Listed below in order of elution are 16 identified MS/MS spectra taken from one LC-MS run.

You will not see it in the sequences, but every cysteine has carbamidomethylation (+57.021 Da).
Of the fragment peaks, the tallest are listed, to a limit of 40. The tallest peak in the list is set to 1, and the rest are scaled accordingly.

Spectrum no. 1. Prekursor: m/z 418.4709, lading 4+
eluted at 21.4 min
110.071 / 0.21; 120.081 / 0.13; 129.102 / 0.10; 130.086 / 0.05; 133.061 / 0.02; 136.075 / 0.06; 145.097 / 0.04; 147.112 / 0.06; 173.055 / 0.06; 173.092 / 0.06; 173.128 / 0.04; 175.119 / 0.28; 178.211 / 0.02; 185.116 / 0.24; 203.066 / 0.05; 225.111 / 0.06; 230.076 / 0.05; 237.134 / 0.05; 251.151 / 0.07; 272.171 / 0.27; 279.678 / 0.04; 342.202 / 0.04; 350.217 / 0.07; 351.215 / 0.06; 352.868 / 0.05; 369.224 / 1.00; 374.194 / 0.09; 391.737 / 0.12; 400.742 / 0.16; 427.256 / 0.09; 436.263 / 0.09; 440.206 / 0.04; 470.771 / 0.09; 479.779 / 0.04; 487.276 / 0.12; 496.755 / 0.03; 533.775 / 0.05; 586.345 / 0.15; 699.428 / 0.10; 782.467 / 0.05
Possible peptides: {"VHHLVLTASDGGDPPR": "almost certain, 99%"}
Fragment annotation: immonium H (110.071), internal TA-CO (145.097), internal DG (173.055), internal TA (173.092), y1 (175.119), y3(2+) (185.116), internal SD (203.066), internal DGG (230.076), b2 (237.134), internal HL (251.151), y2 (272.171), b6(2+) (350.217), y3-H2O (351.215), y3 (369.224), b3 (374.194), b7-H2O(2+) (391.737), b7(2+) (400.742), b8-H2O(2+) (427.256), b8(2+) (436.263), b9-H2O(2+) (470.771), b9(2+) (479.779), b4 (487.276), b5 (586.345), b6 (699.428), b7-H2O (782.467)

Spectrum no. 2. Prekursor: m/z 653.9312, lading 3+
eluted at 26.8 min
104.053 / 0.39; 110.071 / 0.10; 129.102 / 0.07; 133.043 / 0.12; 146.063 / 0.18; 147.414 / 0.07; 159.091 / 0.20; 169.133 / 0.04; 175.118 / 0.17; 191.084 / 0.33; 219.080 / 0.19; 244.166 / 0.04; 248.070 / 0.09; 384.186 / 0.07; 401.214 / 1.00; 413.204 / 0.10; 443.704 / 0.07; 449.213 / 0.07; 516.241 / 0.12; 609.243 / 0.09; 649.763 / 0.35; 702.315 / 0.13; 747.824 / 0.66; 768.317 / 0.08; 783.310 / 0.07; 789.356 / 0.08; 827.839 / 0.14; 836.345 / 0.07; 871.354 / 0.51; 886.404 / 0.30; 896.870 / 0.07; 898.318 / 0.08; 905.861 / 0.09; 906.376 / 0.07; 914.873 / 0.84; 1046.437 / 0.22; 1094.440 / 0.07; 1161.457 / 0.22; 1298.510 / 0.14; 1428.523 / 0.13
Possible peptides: {"MSSCPVHDCPSWDPER": "almost certain, 99%"}
Fragment annotation: immonium M (104.053), immonium H (110.071), immonium C(cam) (133.043), immonium W (159.091), y1 (175.118), a2 (191.084), b2 (219.080), internal SC (248.070), y3-NH3 (384.186), y3 (401.214), y7(2+) (443.704), internal PVHD (449.213), y4 (516.241), internal PVHDC (609.243), y10(2+) (649.763), y5 (702.315), y12(2+) (747.824), y6 (789.356), y13(2+) (827.839), y14(2+) (871.354), y7 (886.404), y15-H2O(2+) (905.861), y15-H2O(2+) 13C (906.376), y15(2+) (914.873), y8 (1046.437), y9 (1161.457), y10 (1298.510)

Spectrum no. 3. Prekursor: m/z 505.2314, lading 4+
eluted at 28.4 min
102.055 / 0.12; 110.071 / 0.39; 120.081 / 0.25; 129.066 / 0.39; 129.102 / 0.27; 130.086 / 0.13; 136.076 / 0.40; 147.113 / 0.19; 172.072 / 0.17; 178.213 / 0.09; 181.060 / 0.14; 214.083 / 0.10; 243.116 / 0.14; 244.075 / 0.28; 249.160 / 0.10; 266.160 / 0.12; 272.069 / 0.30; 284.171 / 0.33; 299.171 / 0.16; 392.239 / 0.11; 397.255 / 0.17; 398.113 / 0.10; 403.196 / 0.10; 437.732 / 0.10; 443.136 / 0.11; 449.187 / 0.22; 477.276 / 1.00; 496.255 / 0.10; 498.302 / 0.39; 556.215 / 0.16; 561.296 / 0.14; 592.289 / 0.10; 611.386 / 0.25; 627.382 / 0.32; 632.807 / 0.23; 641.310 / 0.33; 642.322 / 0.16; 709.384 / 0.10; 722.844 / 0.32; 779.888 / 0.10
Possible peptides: {"ECGNLYCHNMQLTLHK": "almost certain, 99%"}
Fragment annotation: a1 (102.055), immonium H (110.071), y1-H2O (129.102), y1-NH3 (130.086), immonium Y (136.076), y1 (147.113), internal GN (172.072), y2-H2O (266.160), b2-H2O (272.069), y2 (284.171), y3 (397.255), b4-H2O (443.136), y4 (498.302), b5-H2O (556.215), y9(2+) (561.296), y5 (611.386), y10(2+) (641.310), y11(2+) (722.844)

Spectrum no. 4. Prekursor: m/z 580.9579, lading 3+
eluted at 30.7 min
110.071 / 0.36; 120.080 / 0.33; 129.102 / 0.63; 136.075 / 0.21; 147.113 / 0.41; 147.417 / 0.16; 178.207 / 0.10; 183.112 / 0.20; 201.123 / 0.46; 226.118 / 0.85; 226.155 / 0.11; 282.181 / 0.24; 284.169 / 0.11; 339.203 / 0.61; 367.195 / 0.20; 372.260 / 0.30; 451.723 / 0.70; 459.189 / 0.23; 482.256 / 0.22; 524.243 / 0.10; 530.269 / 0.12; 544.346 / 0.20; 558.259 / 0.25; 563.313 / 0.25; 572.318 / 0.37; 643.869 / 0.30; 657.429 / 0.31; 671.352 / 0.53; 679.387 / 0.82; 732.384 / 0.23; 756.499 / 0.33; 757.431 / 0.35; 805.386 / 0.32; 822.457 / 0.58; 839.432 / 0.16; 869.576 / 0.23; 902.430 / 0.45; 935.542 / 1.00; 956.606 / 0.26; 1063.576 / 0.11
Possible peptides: {"VPDM[Oxidation]VIPAPGSYDVHK": "highly likely, 90%"}
Fragment annotation: immonium H (110.071), y1-H2O (129.102), immonium Y (136.075), y1 (147.113), internal APG (226.118), internal IPA (282.181), y2 (284.169), y8(2+) (451.723), b4 (459.189), a5 (530.269), b5 (558.259), b6 (671.352), y7 (805.386), b8 (839.432), y8 (902.430)

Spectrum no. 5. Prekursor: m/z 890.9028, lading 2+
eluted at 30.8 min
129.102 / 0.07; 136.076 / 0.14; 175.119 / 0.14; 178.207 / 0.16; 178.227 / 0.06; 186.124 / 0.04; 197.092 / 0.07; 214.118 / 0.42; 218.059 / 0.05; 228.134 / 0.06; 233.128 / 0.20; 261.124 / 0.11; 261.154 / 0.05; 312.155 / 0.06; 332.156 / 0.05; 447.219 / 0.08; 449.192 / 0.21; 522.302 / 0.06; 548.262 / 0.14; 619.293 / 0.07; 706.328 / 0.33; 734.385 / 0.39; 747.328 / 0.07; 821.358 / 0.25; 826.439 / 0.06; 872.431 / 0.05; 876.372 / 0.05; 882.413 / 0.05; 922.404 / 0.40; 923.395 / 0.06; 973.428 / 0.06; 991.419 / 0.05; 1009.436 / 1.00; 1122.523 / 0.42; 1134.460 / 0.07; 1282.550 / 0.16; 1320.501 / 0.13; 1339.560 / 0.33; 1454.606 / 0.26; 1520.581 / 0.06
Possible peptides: {"VNLDGCLSTDSAVNCR": "almost certain, 99%"}
Fragment annotation: y1 (175.119), a2 (186.124), b2-NH3 (197.092), b2 (214.118), internal GC (218.059), internal NL (228.134), y3 (449.192), y4 (548.262), y5 (619.293), y6 (706.328), y7 (821.358), y8 (922.404), y8 13C (923.395), y9-H2O (991.419), y9 (1009.436), y10 (1122.523), y11 (1282.550), y12 (1339.560), y13 (1454.606)

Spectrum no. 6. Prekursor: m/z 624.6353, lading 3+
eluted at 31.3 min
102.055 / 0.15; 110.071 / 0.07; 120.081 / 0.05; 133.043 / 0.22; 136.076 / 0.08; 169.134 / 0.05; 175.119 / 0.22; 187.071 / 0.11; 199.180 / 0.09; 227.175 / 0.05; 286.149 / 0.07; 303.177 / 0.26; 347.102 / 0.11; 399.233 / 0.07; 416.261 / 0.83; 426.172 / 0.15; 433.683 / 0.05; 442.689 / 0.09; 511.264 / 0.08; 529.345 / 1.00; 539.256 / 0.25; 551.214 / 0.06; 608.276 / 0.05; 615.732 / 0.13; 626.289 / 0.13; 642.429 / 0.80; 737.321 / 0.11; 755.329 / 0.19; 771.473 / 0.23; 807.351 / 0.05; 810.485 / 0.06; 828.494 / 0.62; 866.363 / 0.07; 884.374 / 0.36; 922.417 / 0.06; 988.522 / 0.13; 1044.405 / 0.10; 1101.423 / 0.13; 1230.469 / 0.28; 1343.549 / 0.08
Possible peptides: {"SNSHLSEECGELLLQR": "almost certain, 99%"}
Fragment annotation: immonium E (102.055), immonium H (110.071), immonium C(cam) (133.043), y1 (175.119), internal GE (187.071), internal LL-CO (199.180), internal LL (227.175), y2-NH3 (286.149), y2 (303.177), internal ECG (347.102), y3-NH3 (399.233), y3 (416.261), b4 (426.172), b8-H2O(2+) (433.683), b8(2+) (442.689), a5 (511.264), y4 (529.345), b5 (539.256), b10(2+) (551.214), b6-H2O (608.276), b11(2+) (615.732), b6 (626.289), y5 (642.429), b7-H2O (737.321), b7 (755.329), y6 (771.473), y7-H2O (810.485), y7 (828.494), b8-H2O (866.363), b8 (884.374), y8 (988.522), b9 (1044.405), b10 (1101.423), b11 (1230.469), b12 (1343.549)

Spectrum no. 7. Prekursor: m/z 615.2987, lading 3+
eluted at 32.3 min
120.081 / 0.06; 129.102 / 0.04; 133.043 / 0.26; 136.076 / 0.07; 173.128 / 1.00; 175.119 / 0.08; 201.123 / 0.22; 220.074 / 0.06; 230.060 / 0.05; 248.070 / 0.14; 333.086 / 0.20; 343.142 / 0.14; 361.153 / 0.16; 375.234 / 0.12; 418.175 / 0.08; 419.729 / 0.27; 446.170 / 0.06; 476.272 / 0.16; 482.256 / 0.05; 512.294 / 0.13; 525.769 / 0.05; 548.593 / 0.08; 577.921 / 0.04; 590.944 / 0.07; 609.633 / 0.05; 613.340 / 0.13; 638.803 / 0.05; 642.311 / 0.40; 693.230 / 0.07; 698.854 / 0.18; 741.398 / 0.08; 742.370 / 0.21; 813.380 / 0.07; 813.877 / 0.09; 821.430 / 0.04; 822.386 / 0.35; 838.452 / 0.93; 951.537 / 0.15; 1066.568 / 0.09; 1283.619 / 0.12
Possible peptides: {"SICSLGCDLPQTHSLR": "almost certain, 99%"}
Fragment annotation: immonium C(cam) (133.043), a2 (173.128), y1 (175.119), b2 (201.123), internal CS-CO (220.074), internal CS-H2O (230.060), internal CS (248.070), internal GCD (333.086), b3-H2O (343.142), b3 (361.153), y3 (375.234), internal CSLG (418.175), y7(2+) (419.729), internal LGCD (446.170), y8(2+) (476.272), y4 (512.294), y14(3+) (548.593), y5 (613.340), y11(2+) (642.311), y12(2+) (698.854), y6 (741.398), y13(2+) (742.370), y14-H2O(2+) (813.380), y14-NH3(2+) (813.877), y7-NH3 (821.430), y14(2+) (822.386), y7 (838.452), y8 (951.537), y9 (1066.568), y11 (1283.619)

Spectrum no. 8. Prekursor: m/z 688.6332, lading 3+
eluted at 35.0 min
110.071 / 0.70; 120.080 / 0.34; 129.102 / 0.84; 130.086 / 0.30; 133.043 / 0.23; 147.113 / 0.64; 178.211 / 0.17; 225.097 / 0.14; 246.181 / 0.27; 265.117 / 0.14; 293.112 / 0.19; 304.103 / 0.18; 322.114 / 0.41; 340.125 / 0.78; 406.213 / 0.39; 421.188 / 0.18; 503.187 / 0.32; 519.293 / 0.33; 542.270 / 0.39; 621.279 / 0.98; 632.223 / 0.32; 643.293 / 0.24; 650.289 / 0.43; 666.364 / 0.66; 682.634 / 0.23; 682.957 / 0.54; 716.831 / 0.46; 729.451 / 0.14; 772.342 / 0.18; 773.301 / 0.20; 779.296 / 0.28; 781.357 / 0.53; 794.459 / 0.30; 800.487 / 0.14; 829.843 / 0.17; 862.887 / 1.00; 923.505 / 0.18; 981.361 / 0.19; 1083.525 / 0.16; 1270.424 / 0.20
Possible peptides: {"DSHYEFSDCEKFLCVK": "almost certain, 99%"}
Fragment annotation: immonium H (110.071), immonium F (120.080), y1-H2O (129.102), y1-NH3 (130.086), immonium C(cam) (133.043), y1 (147.113), internal SH (225.097), y2 (246.181), internal YE-CO (265.117), internal YE (293.112), b3-H2O (322.114), b3 (340.125), y3 (406.213), internal FLC (421.188), b4 (503.187), y4 (519.293), y8(2+) (542.270), y14(3+) (621.279), b5 (632.223), y10(2+) (643.293), y15(3+) (650.289), y5 (666.364), p-H2O(3+) (682.634), p-NH3(3+) (682.957), y11(2+) (716.831), y12-H2O(2+) (772.342), b12(2+) (773.301), b6 (779.296), y12(2+) (781.357), y6 (794.459), b13(2+) (829.843), y13(2+) (862.887), y7 (923.505), b8 (981.361), y8 (1083.525), b10 (1270.424)

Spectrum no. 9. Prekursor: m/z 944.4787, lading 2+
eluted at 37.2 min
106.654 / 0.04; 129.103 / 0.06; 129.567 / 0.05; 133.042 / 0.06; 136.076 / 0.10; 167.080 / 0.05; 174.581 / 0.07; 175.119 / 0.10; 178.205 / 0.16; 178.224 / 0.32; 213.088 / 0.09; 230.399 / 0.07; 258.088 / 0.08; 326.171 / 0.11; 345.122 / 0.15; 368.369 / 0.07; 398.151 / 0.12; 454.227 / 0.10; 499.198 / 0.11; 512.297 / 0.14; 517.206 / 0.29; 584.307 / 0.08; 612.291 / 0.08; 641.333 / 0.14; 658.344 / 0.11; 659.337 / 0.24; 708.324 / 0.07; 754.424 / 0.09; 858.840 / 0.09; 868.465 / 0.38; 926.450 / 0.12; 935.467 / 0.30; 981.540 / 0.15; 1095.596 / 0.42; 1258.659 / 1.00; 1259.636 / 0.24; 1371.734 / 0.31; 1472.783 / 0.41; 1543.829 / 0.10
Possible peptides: {"CPSATIYNINIESHLR": "highly likely, 90%"}
Fragment annotation: a1 (133.042), immonium Y (136.076), y1 (175.119), b2 (258.088), b3 (345.122), b4-H2O (398.151), b5-H2O (499.198), y4 (512.297), b5 (517.206), b6-H2O (612.291), y5 (641.333), y6 (754.424), y7 (868.465), p-H2O(2+) (935.467), y8 (981.540), y9 (1095.596), y10 (1258.659), y11 (1371.734), y12 (1472.783), y13 (1543.829)

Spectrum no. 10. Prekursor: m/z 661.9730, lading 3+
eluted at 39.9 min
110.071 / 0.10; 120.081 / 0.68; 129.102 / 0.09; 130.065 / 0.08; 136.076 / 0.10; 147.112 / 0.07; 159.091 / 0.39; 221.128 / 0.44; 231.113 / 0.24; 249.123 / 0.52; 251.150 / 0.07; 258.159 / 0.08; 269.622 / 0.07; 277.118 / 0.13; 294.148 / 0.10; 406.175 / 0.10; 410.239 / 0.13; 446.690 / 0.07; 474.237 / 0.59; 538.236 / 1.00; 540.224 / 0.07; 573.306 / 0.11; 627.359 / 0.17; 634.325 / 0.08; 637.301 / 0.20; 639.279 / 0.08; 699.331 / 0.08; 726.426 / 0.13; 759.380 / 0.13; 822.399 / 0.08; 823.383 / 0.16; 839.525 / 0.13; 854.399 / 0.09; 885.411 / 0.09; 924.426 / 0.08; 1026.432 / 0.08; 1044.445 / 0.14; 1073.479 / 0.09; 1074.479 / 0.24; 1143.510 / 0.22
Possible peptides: {"EFFVDEHSAVWVPM[Oxidation]M[Oxidation]K": "highly likely, 90%"}
Fragment annotation: immonium H (110.071), immonium F (120.081), y1-H2O (129.102), y1 (147.112), immonium W (159.091), a2 (249.123), y4(2+) (269.622), b2 (277.118), y2 (294.148), b3-H2O (406.175), y4-CH4SO (474.237), y4 (538.236), y5-CH4SO (573.306), y5 (637.301), y6-CH4SO (759.380), y14-CH4SO(2+) (822.399), y6 (823.383), y14(2+) (854.399), b9-H2O (1044.445), b10-H2O (1143.510)

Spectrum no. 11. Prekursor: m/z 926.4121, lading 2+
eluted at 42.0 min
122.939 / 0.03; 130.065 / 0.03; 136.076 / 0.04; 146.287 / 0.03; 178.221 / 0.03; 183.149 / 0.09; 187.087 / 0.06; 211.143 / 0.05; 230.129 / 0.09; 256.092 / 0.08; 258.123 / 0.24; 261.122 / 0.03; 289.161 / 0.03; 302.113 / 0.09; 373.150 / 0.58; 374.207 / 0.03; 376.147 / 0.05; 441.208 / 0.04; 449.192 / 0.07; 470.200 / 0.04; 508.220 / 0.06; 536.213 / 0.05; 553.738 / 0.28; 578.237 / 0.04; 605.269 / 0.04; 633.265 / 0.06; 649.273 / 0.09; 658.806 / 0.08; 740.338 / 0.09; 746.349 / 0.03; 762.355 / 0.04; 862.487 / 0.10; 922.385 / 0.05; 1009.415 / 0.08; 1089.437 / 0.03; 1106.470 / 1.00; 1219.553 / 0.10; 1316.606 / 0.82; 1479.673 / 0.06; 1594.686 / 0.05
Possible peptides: {"AWDYPLPSCIAECGGR": "almost certain, 99%"}
Fragment annotation: immonium Y (136.076), internal PL-CO (183.149), internal PL (211.143), a2 (230.129), b2 (258.123), internal YP (261.122), y3 (289.161), internal WD (302.113), b3 (373.150), internal YPL (374.207), internal DYP (376.147), y4 (449.192), a4 (508.220), b4 (536.213), y10(2+) (553.738), y5 (578.237), a5 (605.269), b5 (633.265), y6 (649.273), y12(2+) (658.806), y13(2+) (740.338), b6 (746.349), y7 (762.355), y8 (922.385), y9 (1009.415), y10-NH3 (1089.437), y10 (1106.470), y11 (1219.553), y12 (1316.606), y13 (1479.673), y14 (1594.686)

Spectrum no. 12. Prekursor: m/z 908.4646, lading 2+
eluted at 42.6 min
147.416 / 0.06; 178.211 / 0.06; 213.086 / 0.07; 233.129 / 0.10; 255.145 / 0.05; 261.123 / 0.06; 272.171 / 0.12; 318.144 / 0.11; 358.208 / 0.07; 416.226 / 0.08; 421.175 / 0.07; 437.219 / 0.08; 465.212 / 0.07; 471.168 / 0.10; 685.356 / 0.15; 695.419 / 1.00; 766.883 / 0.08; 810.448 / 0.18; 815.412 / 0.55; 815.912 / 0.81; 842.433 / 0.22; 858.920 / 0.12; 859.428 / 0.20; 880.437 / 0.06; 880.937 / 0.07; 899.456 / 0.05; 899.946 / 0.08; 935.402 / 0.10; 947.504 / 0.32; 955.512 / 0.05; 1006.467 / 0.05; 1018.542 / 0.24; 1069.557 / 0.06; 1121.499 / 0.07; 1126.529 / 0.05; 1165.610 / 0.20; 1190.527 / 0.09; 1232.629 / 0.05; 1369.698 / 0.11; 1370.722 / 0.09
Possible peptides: {"VSPYGFFAHDPVNLPR": "almost certain, 99%"}
Fragment annotation: internal DP (213.086), internal PY-CO (233.129), y2-NH3 (255.145), internal PY (261.123), y2 (272.171), internal PYG (318.144), internal PYGF (465.212), y12(2+) (685.356), y6 (695.419), y13(2+) (766.883), y7 (810.448), y14(2+) (815.412), y14(2+) 13C (815.912), y15(2+) (858.920), y15(2+) 13C (859.428), p-H2O(2+) (899.456), p-NH3(2+) (899.946), y8 (947.504), b9 (1006.467), y9 (1018.542), b10 (1121.499), y10 (1165.610), y12 (1369.698), y12 13C (1370.722)

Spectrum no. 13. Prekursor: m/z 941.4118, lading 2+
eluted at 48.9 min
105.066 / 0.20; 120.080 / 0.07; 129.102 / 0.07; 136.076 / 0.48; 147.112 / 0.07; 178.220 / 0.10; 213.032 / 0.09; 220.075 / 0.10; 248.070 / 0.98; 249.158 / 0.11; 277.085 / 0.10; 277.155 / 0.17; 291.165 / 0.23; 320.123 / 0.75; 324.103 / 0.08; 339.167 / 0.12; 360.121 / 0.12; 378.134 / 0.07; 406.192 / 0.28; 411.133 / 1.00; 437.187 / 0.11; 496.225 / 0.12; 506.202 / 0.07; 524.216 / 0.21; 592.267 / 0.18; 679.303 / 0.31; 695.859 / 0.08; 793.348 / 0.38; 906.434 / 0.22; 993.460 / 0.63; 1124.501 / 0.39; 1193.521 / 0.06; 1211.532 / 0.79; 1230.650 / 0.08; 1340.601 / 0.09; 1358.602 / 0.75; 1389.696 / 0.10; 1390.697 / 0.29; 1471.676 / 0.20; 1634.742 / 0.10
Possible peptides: {"SCYLFSMSLNSWDGSK": "almost certain, 99%"}
Fragment annotation: immonium F (120.080), y1-H2O (129.102), immonium Y (136.076), y1 (147.112), a2 (220.075), b2 (248.070), internal YL-CO (249.158), internal YL (277.155), y3 (291.165), internal CY (324.103), y4 (406.192), b3 (411.133), internal CYL (437.187), a4 (496.225), b4-H2O (506.202), b4 (524.216), y5 (592.267), y6 (679.303), y7 (793.348), y8 (906.434), y9 (993.460), y10 (1124.501), y11-H2O (1193.521), y11 (1211.532), y12-H2O (1340.601), y12 (1358.602), y13 (1471.676), y14 (1634.742)

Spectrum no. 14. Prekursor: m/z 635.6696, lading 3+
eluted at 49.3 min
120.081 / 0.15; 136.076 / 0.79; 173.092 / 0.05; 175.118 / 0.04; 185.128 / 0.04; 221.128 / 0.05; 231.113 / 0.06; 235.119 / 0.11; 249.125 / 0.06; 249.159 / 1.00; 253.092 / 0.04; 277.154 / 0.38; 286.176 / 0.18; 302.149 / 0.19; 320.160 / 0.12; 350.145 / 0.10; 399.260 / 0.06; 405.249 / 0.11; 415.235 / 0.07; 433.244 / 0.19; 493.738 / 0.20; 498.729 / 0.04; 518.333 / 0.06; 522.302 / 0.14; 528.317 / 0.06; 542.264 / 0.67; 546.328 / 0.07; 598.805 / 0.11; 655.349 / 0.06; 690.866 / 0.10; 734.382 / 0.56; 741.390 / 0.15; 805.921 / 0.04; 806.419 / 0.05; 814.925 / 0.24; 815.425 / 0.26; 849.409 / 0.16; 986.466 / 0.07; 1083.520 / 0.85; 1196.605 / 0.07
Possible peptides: {"YLFTALLPHDPDLAYR": "almost certain, 99%"}
Fragment annotation: immonium F (120.081), immonium Y (136.076), internal TA (173.092), y1 (175.118), internal AL (185.128), internal FT-CO (221.128), internal FT-H2O (231.113), internal PH (235.119), internal FT (249.125), a2 (249.159), internal HD (253.092), b2 (277.154), internal TAL (286.176), internal FTA-H2O (302.149), internal FTA (320.160), internal PHD (350.145), internal TALL (399.260), internal LFTA (433.244), y8(2+) (493.738), y4 (522.302), y9(2+) (542.264), y10(2+) (598.805), y11(2+) (655.349), y12(2+) (690.866), y6 (734.382), y13(2+) (741.390), y14-H2O(2+) (805.921), y14-H2O(2+) 13C (806.419), y14(2+) (814.925), y14(2+) 13C (815.425), y7 (849.409), y8 (986.466), y9 (1083.520), y10 (1196.605)

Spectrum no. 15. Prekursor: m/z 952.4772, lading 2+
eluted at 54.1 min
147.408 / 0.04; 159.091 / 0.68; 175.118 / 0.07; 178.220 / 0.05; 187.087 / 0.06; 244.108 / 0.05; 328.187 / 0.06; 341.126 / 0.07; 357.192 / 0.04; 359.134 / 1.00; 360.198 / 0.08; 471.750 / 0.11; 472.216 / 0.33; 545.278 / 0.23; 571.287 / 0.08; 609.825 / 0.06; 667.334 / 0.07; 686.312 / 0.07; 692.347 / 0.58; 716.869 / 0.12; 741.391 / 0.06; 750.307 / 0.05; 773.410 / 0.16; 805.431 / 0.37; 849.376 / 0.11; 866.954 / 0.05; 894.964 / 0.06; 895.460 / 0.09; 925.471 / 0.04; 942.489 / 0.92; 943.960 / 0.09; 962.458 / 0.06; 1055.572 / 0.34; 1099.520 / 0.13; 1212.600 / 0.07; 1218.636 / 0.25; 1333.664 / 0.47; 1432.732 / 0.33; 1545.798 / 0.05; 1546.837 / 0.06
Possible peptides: {"DGWIVDYIHIFGQGQR": "almost certain, 99%"}
Fragment annotation: immonium W (159.091), y1 (175.118), internal GW (244.108), internal IVD (328.187), b3-H2O (341.126), internal GWI (357.192), b3 (359.134), y3 (360.198), y8(2+) (471.750), b4 (472.216), y5 (545.278), b5 (571.287), y10(2+) (609.825), y11(2+) (667.334), b6 (686.312), y6 (692.347), y12(2+) (716.869), y13(2+) (773.410), y7 (805.431), b7 (849.376), y15(2+) (894.964), y15(2+) 13C (895.460), y8-NH3 (925.471), y8 (942.489), p-NH3(2+) (943.960), b8 (962.458), y9 (1055.572), b9 (1099.520), b10 (1212.600), y10 (1218.636), y11 (1333.664), y12 (1432.732)

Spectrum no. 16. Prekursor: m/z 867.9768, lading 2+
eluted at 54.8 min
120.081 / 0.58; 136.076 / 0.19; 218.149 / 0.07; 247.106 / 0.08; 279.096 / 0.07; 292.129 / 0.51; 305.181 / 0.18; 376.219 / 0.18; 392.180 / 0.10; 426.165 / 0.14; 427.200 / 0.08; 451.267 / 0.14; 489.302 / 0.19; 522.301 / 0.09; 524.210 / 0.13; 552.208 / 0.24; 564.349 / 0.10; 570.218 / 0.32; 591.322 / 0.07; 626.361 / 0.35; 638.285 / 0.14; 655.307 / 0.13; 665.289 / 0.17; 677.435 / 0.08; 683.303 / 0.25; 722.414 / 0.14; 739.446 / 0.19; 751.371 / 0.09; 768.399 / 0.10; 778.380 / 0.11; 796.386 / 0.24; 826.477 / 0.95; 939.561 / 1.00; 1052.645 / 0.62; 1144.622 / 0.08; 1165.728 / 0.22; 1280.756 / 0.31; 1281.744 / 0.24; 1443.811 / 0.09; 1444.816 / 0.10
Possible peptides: {"SGFYDLLISIHLASAK": "almost certain, 99%"}
Fragment annotation: immonium F (120.081), immonium Y (136.076), y2 (218.149), internal YD (279.096), b3 (292.129), y3 (305.181), y4 (376.219), internal YDL (392.180), internal FYD (426.165), internal ISIH (451.267), y5 (489.302), b5-H2O (552.208), b5 (570.218), y6 (626.361), a6 (655.307), b6-H2O (665.289), b6 (683.303), y13(2+) (722.414), y7 (739.446), a7 (768.399), b7-H2O (778.380), b7 (796.386), y8 (826.477), y9 (939.561), y10 (1052.645), y11 (1165.728), y12 (1280.756), y12 13C (1281.744), y13 (1443.811), y13 13C (1444.816)

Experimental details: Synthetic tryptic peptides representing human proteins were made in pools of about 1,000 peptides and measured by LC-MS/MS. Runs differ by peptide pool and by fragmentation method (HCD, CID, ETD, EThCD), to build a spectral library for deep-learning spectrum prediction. The sample: run type: standard; material: synthetic tryptic peptide pool. Peptides were fragmented with HCD and the spectra were recorded on Orbitrap Fusion ETD. Origin: chemical peptide synthesis.